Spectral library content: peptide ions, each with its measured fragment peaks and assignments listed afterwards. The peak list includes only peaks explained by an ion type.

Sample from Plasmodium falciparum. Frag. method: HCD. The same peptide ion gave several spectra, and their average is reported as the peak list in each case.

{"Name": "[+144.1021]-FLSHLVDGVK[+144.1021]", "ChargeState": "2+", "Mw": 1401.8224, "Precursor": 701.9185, "mz_array": [110.071,145.109,225.098,251.150,264.182,291.214,292.177,320.171,338.182,390.283,405.258,447.304,464.299,465.246,474.283,492.293,544.322,562.331,601.358,611.342,629.352,643.387,661.399,692.916,714.440,742.437,774.484,841.505,911.542,956.531,998.575,1111.660], "intensity_array": [5.2,17.8,4.7,3.2,2.3,54.8,5.4,2.7,5.4,8.0,9.6,100.0,4.3,3.7,28.0,11.9,2.5,35.4,21.3,28.3,22.1,3.7,38.0,7.6,5.1,13.5,24.6,7.1,12.6,12.9,11.1,2.7], "label": ["immonium H","intact tag","int(SH)","int(HL)","a1","y1","b1","int(LSH-18)","int(LSH)","y2","b2","y3","a3","int(HLVD)","b3-18","b3","y4-18","y4","a4","b4-18","b4","y5-18","y5","prec-18^2","a5","b5","y6","b6","y7","b7","y8","y9"]}
Estimated confidence: very high

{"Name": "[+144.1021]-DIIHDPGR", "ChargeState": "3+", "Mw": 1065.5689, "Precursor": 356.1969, "mz_array": [110.072,127.087,145.109,155.082,158.093,165.101,175.120,215.115,223.156,232.141,251.151,253.094,260.138,291.145,311.184,312.168,329.195,345.227,373.222,444.222,458.312,486.307], "intensity_array": [100.0,1.6,8.9,3.6,7.5,1.7,33.2,4.3,1.3,6.2,1.7,5.3,44.6,1.2,2.5,9.5,51.8,10.1,31.3,1.1,4.6,8.4], "label": ["immonium H","int(PG-28)","intact tag","int(PG)","y1-17","y3^2","y1","y2-17","int(IH-28)","y2","int(IH)","int(HD)","b1","y5^2","y3-18","y3-17","y3","a2","b2","y4","a3","b3"]}
Estimated confidence: very high

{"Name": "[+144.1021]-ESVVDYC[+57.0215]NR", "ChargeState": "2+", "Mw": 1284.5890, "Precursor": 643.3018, "mz_array": [136.076,145.108,175.119,246.156,272.135,274.152,289.162,361.183,432.258,442.242,460.253,559.321,612.256,634.294,634.796,674.347,727.282,826.350,925.417,1012.448], "intensity_array": [8.8,19.4,7.5,7.9,7.9,9.8,7.5,14.5,16.7,10.0,18.9,17.7,100.0,20.7,25.8,50.2,21.7,26.9,8.4,21.4], "label": ["immonium Y","intact tag","y1","a1","y2-17","b1","y2","b2","a3","b3-18","b3","b4","y4","prec-18^2","prec-18^2 13C","b5","y5","y6","y7","y8"]}
Estimated confidence: very high